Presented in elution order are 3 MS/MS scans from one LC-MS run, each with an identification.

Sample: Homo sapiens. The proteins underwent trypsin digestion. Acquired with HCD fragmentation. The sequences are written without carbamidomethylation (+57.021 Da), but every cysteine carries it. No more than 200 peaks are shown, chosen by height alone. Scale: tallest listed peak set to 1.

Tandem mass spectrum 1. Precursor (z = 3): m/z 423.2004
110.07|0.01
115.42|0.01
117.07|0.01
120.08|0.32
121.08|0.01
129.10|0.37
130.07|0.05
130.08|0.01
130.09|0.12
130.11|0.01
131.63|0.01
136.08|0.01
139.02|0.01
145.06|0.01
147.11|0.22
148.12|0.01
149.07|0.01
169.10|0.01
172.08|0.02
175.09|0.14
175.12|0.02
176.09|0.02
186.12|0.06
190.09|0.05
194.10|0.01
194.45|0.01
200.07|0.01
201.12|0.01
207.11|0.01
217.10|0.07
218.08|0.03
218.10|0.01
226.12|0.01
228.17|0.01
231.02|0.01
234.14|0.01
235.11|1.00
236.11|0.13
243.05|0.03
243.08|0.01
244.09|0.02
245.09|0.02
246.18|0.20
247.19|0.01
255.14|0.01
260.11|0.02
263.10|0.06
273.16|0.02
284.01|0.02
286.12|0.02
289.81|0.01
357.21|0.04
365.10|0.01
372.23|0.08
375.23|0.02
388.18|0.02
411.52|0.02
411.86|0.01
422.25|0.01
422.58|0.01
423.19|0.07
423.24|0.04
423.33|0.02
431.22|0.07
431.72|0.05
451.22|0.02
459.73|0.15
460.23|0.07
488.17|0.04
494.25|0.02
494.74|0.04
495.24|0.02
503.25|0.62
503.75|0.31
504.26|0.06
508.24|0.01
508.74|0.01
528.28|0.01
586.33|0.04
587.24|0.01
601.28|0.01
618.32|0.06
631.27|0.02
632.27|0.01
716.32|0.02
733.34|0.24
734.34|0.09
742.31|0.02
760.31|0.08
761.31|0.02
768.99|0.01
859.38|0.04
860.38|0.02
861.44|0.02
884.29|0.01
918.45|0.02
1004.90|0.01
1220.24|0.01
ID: DFSGKDNEEVK [99%]
Molecular formula: C53H82N14O22
From protein: Trafficking protein particle complex subunit 8 (TRAPPC8, Q9Y2L5)
Marked peaks: internal SG-CO = 117.07 | imm(F) = 120.08 | imm(F) iso1 = 121.08 | y(1)-H2O = 129.10 | y(1)-NH3 = 130.09 | internal SG = 145.06 | y(1) = 147.11 | y(1) iso1 = 148.12 | internal GK = 186.12 | y(2)-H2O = 228.17 | a(2) = 235.11 | a(2) iso1 = 236.11 | internal NE = 244.09 | b(2)-H2O = 245.09 | y(2) = 246.18 | y(2) iso1 = 247.19 | internal SGK-H2O = 255.14 | b(2) = 263.10 | internal SGK = 273.16 | y(3)-H2O = 357.21 | y(3) = 375.23 | internal SGKD = 388.18 | y(7)++ = 431.22 | y(7)++ iso1 = 431.72 | y(8)-NH3++ = 451.22 | y(8)++ = 459.73 | y(8)++ iso1 = 460.23 | internal DNEE = 488.17 | y(9)-H2O++ = 494.25 | y(9)-NH3++ = 494.74 | y(9)-NH3++ iso1 = 495.24 | y(9)++ = 503.25 | y(9)++ iso1 = 503.75 | y(5)-NH3 = 601.28 | y(5) = 618.32 | y(6)-NH3 = 716.32 | y(6) = 733.34 | y(6) iso1 = 734.34 | y(7) = 861.44 | y(8) = 918.45

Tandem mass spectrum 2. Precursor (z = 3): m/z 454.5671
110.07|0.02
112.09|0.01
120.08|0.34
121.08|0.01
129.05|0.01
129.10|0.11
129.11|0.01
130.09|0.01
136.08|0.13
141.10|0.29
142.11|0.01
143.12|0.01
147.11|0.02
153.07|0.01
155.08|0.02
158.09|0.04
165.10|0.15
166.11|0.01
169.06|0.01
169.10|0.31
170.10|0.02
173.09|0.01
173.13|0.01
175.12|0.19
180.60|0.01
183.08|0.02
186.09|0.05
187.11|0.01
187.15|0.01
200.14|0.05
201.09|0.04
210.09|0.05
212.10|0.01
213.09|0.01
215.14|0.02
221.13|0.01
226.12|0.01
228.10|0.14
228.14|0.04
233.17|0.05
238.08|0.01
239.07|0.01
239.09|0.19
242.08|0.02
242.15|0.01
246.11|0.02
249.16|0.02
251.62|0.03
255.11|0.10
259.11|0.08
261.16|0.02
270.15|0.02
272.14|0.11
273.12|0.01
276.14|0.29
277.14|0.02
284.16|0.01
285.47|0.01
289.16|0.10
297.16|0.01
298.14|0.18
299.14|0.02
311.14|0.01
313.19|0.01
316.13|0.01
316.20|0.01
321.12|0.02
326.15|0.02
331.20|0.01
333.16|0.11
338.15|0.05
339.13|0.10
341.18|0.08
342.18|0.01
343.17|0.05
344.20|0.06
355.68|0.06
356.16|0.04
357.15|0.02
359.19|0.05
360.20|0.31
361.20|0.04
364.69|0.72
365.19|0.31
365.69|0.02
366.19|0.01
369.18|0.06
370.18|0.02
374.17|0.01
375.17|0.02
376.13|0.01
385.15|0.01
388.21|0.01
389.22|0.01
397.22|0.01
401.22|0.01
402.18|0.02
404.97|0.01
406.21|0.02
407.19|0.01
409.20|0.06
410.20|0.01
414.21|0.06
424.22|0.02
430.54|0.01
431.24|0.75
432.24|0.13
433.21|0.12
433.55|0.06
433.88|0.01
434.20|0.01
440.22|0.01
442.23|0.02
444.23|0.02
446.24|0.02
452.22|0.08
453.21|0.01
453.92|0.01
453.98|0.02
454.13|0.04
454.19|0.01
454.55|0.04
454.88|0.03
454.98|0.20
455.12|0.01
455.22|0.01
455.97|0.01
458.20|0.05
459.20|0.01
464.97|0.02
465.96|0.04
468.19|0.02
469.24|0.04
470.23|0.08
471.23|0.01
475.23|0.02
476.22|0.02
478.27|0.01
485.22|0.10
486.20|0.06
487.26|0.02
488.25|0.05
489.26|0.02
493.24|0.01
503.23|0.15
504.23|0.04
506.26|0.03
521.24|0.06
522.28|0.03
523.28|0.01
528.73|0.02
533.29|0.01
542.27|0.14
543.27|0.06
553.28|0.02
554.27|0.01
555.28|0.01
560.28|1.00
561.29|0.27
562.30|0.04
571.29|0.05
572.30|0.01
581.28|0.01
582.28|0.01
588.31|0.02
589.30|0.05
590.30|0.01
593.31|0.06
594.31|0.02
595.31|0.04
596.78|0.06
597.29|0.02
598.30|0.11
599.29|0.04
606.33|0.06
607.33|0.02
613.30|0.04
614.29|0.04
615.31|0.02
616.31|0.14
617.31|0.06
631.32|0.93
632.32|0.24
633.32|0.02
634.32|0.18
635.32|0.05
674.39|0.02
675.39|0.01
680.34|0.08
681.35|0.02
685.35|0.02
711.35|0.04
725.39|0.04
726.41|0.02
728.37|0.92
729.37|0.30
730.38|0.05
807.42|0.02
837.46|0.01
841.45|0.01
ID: FQGSTLPAEAANR [99%]
Molecular formula: C58H92N18O20
From protein: Trafficking protein particle complex subunit 9 (TRAPPC9, Q96Q05)
Marked peaks: imm(R-NH3) = 112.09 | imm(F) = 120.08 | imm(F) iso1 = 121.08 | internal PA-CO = 141.10 | internal PA-CO iso1 = 142.11 | y(1)-NH3 = 158.09 | internal PA = 169.10 | internal PA iso1 = 170.10 | internal AE-CO = 173.09 | y(1) = 175.12 | y(3)++ = 180.60 | internal AE-H2O = 183.08 | internal QG = 186.09 | internal TL-CO = 187.15 | internal AE = 201.09 | internal TL = 215.14 | internal GST-H2O = 228.10 | internal GST = 246.11 | internal QGS-H2O = 255.11 | b(2)-NH3 = 259.11 | y(2)-NH3 = 272.14 | internal QGS = 273.12 | b(2) = 276.14 | b(2) iso1 = 277.14 | y(2) = 289.16 | internal PAE = 298.14 | internal PAE iso1 = 299.14 | b(3)-NH3 = 316.13 | b(3) = 333.16 | y(3)-NH3 = 343.17 | y(7)-H2O++ = 355.68 | internal GSTL = 359.19 | y(3) = 360.20 | y(3) iso1 = 361.20 | y(7)++ = 364.69 | y(7)++ iso1 = 365.19 | y(7)++ iso2 = 365.69 | internal PAEA = 369.18 | internal PAEA iso1 = 370.18 | b(4)-H2O = 402.18 | y(4)-NH3 = 414.21 | y(4) = 431.24 | y(4) iso1 = 432.24 | internal PAEAA = 440.22 | a(5) = 493.24 | b(5)-H2O = 503.23 | b(5)-H2O iso1 = 504.23 | y(10)-H2O++ = 506.26 | b(5) = 521.24 | y(5)-H2O = 542.27 | y(5)-H2O iso1 = 543.27 | y(5) = 560.28 | y(5) iso1 = 561.29 | y(5) iso2 = 562.30 | y(12)-NH3++ = 599.29 | a(6) = 606.33 | a(6) iso1 = 607.33 | y(6)-H2O = 613.30 | y(6)-NH3 = 614.29 | b(6)-H2O = 616.31 | b(6)-H2O iso1 = 617.31 | y(6) = 631.32 | y(6) iso1 = 632.32 | y(6) iso2 = 633.32 | b(6) = 634.32 | b(6) iso1 = 635.32 | precursor++ = 681.35 | y(7)-NH3 = 711.35 | y(7) = 728.37 | y(7) iso1 = 729.37 | y(7) iso2 = 730.38 | y(8) = 841.45

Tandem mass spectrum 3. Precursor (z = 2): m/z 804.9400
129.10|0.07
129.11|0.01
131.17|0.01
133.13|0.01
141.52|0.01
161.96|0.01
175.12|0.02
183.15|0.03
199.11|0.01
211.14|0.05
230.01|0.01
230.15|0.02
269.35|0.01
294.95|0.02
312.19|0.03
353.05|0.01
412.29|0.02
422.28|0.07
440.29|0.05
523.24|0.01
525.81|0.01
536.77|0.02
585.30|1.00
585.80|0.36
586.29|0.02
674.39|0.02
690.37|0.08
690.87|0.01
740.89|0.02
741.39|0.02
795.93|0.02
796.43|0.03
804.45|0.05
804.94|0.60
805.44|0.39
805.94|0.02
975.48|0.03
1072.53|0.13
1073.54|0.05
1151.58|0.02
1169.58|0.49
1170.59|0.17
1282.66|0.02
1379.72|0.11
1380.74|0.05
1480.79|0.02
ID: KTPLPPGEDVIASER [99%]
Molecular formula: C70H117N19O24
From protein: Trafficking protein particle complex subunit 11 (TRAPPC11, Q7Z392)
Marked peaks: y(1) = 175.12 | internal PL-CO = 183.15 | internal TP = 199.11 | internal PL = 211.14 | b(2) = 230.15 | internal TPL = 312.19 | a(4) = 412.29 | b(4)-H2O = 422.28 | b(4) = 440.29 | y(10)++ = 536.77 | y(11)++ = 585.30 | y(11)++ iso1 = 585.80 | y(11)++ iso2 = 586.29 | y(6) = 674.39 | y(13)++ = 690.37 | y(13)++ iso1 = 690.87 | y(14)++ = 740.89 | y(14)++ iso1 = 741.39 | precursor-H2O++ = 795.93 | precursor-NH3++ = 796.43 | precursor++ = 804.94 | precursor++ iso1 = 805.44 | precursor++ iso2 = 805.94 | y(9) = 975.48 | y(10) = 1072.53 | y(10) iso1 = 1073.54 | y(11)-H2O = 1151.58 | y(11) = 1169.58 | y(11) iso1 = 1170.59 | y(12) = 1282.66 | y(13) = 1379.72 | y(13) iso1 = 1380.74 | y(14) = 1480.79